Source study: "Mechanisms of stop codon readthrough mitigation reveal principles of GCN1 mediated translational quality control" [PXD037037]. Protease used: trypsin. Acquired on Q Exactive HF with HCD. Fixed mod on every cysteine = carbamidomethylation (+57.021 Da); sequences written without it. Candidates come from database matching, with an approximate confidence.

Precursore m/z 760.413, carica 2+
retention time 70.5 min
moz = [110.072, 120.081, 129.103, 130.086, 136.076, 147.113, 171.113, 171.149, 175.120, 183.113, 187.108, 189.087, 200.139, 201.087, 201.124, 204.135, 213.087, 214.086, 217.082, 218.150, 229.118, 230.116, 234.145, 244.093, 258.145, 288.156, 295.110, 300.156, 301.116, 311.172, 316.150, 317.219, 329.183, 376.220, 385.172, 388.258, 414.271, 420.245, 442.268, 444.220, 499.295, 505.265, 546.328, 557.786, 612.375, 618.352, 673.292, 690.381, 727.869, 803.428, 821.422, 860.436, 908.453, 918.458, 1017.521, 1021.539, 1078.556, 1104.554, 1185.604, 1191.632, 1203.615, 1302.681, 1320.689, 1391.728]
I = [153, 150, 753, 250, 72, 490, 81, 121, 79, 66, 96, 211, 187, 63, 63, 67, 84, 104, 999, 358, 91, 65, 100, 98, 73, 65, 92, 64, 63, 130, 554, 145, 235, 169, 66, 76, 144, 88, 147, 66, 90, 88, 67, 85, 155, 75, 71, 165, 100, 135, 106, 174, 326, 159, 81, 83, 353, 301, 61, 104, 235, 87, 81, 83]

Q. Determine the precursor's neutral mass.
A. It is 1518.811 Da, since (m/z − 1.00728) × 2 gives that value.

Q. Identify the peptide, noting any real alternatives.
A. KAEIGISMGSGTAVAK
Estimated probability: 98%

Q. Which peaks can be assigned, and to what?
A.
- y1 +K, 147.113
- y2 +A, 218.150
- y3 +V, 317.219
- y4 +A, 388.258
- y6 +GT, 546.328
- y8 +GS, 690.381
- y9 +M, 821.422
- y10 +S, 908.453
- y11 +I, 1021.539
- y12 +G, 1078.556
- y13 +I, 1191.632
- y14 +E, 1320.689
- y15 +A, 1391.728
- b2 +KA, 200.139
- b3 +E, 329.183
- b4 +I, 442.268
- b5 +G, 499.295
- b6 +I, 612.375
- b13, 1203.615
- b14 +V, 1302.681
- y1-18, 129.103
- y1-17, 130.086
- y2-17, 201.124
- b2-17, 183.113
- b3-18, 311.172
- b12-18^2, 557.786
- b13-18, 1185.604
- a4, 414.271
- internal IG, 171.113
- internal AE, 201.087
- internal GTA, 230.116
- internal GIS, 258.145
- internal EIG, 300.156
Likely co-fragmented peptide: SEVVSVDGQLETQK [z=2] - b2 217.082, b3 316.150, y3 376.220, y4 505.265, y5 618.352, y7 803.428, y8 918.458, y9 1017.521, y10 1104.554